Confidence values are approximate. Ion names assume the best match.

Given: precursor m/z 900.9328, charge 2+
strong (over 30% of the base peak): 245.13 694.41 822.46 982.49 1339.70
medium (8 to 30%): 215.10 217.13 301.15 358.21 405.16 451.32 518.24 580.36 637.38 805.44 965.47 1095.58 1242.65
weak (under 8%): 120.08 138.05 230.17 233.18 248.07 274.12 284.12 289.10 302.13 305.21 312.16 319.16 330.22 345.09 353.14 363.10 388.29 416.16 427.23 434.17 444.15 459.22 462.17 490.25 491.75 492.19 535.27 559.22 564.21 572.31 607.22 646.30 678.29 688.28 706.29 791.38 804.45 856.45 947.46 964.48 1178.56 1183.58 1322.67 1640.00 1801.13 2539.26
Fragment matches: imm(F) at 120.08, b2 at 215.10, int PF-CO at 217.13, int PF at 245.13, int SC(+57.02) at 248.07, int IC(+57.02) at 274.12, b3-H2O at 284.12, int C(+57.02)Q at 289.10, b3 at 302.13, cleaved tag at 305.21, int DSC(+57.02)-H2O at 345.09, int PFI at 358.21, int DSC(+57.02) at 363.10, int C(+57.02)PF at 405.16, a4 at 434.17, b4-H2O at 444.15, y1 at 451.32, b4 at 462.17, y6++ at 491.75, int SC(+57.02)PF at 492.19, int C(+57.02)PFI at 518.24, b5 at 559.22, y2 at 580.36, y3 at 637.38, int PFIC(+57.02)Q at 646.30, a6 at 678.29, b6-H2O at 688.28, y4 at 694.41, b6 at 706.29, y5-H2O at 804.45, y5-NH3 at 805.44, y5 at 822.46, y6-H2O at 964.48, y6-NH3 at 965.47, y6 at 982.49, y7 at 1095.58, y8 at 1242.65, y9-NH3 at 1322.67, y9 at 1339.70
Top candidate: VDSC(+57.02)PFIC(+57.02)QGGEK(+304.21)
Confidence: confident
Other possibilities: none in contention
Molecular formula: C70[13C]7H122N18[15N]2O25S2; Calculated mass: 1799.8507 Da; Protein match: Microtubule-associated protein (Map4, A0A8I5ZRQ1); Position in protein: 448-460; Organism: Rattus norvegicus; Neutral mass: 1799.851 Da; Order not shown by the fragments: V1-D2

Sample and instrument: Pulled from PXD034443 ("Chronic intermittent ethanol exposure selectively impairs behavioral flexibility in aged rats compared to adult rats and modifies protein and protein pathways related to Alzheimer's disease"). The sample was obtained from Rattus norvegicus. Conditions of this sample: material: hippocampus; time: aged (70 weeks old at start); tmt mix: ethanol gavage and water gavage rats; fraction: 15. Proteolysis was carried out with trypsin. Source instrument: Q Exactive HF.